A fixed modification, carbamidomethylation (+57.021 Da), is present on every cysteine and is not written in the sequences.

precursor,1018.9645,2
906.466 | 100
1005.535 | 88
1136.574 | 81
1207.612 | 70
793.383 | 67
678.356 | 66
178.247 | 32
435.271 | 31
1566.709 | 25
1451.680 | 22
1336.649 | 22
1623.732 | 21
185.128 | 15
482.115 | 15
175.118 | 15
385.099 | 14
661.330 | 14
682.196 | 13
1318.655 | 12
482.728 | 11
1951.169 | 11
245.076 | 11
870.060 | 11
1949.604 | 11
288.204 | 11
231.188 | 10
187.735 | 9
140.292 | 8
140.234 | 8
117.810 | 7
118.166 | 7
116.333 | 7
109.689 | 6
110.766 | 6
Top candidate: LADNGDDEAMVIDQDFLR
Assignment confidence: 99%
Modifications: none
Chemical formula: C85H133N23O33S
Calculated mass: 2035.9157 Da
Precursor mass error: -0.6 ppm
Matched intensity: 78%
Observed mass: 2035.914 Da
Interpreted peaks: 175.118: y1; 185.128: b2; 245.076: internal DE; 288.204: y2; 435.271: y3; 661.330: y5-NH3; 678.356: y5; 793.383: y6; 906.466: y7; 1005.535: y8; 1136.574: y9; 1207.612: y10; 1318.655: y11-H2O; 1336.649: y11; 1451.680: y12; 1566.709: y13; 1623.732: y14

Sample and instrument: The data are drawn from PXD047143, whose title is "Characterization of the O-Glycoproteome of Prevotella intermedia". Sampled organism(s): Prevotella intermedia ATCC 25611 = DSM 20706. Sample conditions: strain: ATCC 25611. Proteolytic enzyme: trypsin. MS used: Orbitrap Fusion Lumos.